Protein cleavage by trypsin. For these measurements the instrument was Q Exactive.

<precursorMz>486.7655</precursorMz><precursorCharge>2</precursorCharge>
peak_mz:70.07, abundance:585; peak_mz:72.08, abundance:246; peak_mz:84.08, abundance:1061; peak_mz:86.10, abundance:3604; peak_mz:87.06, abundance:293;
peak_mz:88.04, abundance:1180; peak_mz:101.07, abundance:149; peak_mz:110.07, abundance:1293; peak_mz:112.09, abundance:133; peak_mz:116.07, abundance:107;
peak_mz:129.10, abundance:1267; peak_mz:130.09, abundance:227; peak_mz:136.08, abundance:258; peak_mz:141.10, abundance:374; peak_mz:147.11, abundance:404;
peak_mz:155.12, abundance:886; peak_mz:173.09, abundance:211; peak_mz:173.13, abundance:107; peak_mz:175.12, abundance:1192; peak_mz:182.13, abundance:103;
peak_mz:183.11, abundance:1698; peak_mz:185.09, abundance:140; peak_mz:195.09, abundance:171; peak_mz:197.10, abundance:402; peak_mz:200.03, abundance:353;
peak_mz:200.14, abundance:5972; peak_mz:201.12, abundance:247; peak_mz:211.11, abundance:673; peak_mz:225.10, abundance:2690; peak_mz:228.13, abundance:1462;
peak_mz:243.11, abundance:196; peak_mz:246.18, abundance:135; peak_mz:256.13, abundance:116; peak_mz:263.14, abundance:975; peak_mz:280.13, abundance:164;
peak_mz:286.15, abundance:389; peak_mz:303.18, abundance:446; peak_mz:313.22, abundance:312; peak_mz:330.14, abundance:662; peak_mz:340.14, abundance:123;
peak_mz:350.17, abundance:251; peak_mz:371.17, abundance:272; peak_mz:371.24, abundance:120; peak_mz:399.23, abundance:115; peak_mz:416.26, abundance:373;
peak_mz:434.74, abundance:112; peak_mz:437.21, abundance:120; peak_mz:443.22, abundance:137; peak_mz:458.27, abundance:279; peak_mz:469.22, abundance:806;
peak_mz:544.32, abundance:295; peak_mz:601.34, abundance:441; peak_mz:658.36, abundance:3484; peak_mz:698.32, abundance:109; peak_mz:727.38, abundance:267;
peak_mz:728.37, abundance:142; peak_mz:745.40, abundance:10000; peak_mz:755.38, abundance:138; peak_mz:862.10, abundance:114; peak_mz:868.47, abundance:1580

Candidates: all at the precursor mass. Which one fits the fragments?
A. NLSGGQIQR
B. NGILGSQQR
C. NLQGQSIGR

Answer: A
b and y ion matches: 8 for A, 2 for B and 3 for C.

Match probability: 99%
Peak labels:
- imm L/I, 86.10
- a1, 87.06
- imm Q, 101.07
- imm R-17, 112.09
- internal LS-28, 173.13
- y1, 175.12
- internal LS-18, 183.11
- a2, 200.14
- internal LS, 201.12
- b2-17, 211.11
- b2, 228.13
- internal GGQ, 243.11
- y2-17, 286.15
- y2, 303.18
- internal SGGQ, 330.14
- y3-17, 399.23
- y3, 416.26
- y4, 544.32
- y5, 601.34
- y6, 658.36
- y7-18, 727.38
- y7-17, 728.37
- y7, 745.40